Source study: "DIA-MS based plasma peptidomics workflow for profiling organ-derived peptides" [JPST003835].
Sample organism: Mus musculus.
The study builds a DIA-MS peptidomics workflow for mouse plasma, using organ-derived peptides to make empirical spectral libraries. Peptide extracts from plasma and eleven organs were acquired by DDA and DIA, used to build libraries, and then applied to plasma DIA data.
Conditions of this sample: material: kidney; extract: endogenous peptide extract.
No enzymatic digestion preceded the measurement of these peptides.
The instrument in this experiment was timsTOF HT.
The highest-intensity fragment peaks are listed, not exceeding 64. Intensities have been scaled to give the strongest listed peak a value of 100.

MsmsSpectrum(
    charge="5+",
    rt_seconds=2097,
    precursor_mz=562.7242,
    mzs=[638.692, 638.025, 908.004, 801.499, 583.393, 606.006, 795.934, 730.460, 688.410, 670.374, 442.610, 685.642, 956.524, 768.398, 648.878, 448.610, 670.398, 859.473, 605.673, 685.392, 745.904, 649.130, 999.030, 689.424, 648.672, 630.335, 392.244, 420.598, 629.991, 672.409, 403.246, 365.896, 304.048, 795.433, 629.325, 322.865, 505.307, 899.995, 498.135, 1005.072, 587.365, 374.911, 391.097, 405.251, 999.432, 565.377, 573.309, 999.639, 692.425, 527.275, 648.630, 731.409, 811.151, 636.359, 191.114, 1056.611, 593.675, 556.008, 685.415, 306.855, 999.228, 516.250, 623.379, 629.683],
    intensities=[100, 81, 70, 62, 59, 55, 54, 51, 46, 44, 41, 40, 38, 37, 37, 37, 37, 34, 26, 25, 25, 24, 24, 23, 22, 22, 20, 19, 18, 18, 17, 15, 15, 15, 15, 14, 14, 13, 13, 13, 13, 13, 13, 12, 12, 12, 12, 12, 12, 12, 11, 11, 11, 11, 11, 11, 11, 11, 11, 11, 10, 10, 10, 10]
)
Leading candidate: AFVRLTLPPPKVVDRWNEKRALFG, probability 90%
Molecular formula: C132H209N37O31
Precursor mass error: -2.5 ppm
Share of listed intensity explained: 40%
Cleavages seen: 8 of 23
Source protein: Large ribosomal subunit protein mL51 (Mrpl51, Q9CPY1)
Location: 32-55
Organism: Mus musculus
Neutral mass: 2808.585 Da
Residues whose order the peaks leave open: A1-L5, V13-G24
Peak identities:
* 191.114 = a(2)
* 392.244 = b(7)-18^2
* 403.246 = internal FVR
* 405.251 = internal LPPP
* 587.365 = b(5)
* 605.673 = y(15)^3
* 606.006 = y(15)^3 isotope
* 630.335 = y(10)-17^2
* 638.025 = y(16)^3
* 670.374 = y(17)^3
* 670.398 = b(6)-18
* 688.410 = b(6)
* 745.904 = y(12)^2
* 795.433 = y(13)^2
* 801.499 = b(7)
* 859.473 = y(14)^2
* 908.004 = y(15)^2
* 956.524 = y(16)^2
* 1005.072 = y(17)^2